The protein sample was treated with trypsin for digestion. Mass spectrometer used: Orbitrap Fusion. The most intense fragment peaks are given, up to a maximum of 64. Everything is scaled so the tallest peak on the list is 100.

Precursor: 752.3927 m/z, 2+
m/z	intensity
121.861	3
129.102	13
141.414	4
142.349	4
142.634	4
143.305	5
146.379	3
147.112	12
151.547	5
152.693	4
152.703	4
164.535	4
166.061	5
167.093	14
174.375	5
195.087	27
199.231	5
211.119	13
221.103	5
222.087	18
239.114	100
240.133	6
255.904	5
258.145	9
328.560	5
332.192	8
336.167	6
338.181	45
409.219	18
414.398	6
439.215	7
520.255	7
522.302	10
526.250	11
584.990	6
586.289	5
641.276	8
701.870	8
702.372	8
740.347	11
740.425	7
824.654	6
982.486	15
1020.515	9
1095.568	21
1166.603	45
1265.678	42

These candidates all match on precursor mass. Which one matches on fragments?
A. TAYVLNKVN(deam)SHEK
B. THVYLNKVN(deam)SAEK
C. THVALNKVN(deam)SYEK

C, sequence THVALNKVN(deam)SYEK.

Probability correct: 0.98
Marked peaks: y1-H2O (129.102) | y1 (147.112) | a2 (211.119) | b2-H2O (221.103) | b2 (239.114) | y2-H2O (258.145) | b3 (338.181) | b4 (409.219) | y3 (439.215) | b5 (522.302) | y4 (526.250) | y5 (641.276) | y12^2 (701.870) | y12^2 isotope (702.372) | y6 (740.347) | y8 (982.486) | y9 (1095.568) | y10 (1166.603) | y11 (1265.678)